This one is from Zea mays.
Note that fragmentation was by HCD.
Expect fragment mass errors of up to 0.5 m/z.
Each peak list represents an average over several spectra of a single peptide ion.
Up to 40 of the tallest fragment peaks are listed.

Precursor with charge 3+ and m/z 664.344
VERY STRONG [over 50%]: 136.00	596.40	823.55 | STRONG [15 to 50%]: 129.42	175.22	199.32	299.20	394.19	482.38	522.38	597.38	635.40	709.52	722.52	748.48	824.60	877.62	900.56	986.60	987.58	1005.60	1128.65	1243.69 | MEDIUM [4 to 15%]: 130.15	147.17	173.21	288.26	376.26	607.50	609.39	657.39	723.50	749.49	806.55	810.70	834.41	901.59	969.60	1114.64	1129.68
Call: KMFDLIEQYNLNGHIR
Match confidence: 99%
PTMs: none | Share of listed intensity explained: 65% | Bonds covered: 11 of 15 | Protein: Sucrose synthase 2 (SUS1, P49036) | Residues: 631-646 | Species: Zea mays
Fragment annotation: {"y1": 175.22, "y2": 288.26, "y4": 482.38, "y5": 596.40, "y6": 709.52, "y7": 823.55, "y8": 986.60, "y9": 1114.64, "y10": 1243.69, "b4": 522.38, "b5": 635.40, "b6": 748.48, "b7": 877.62, "b8": 1005.60, "y7-NH3": 806.55, "y8-NH3": 969.60, "imm. Y": 136.00, "y5 M+1": 597.38, "b6 M+1": 749.49, "y7 M+1": 824.60, "y8 M+1": 987.58}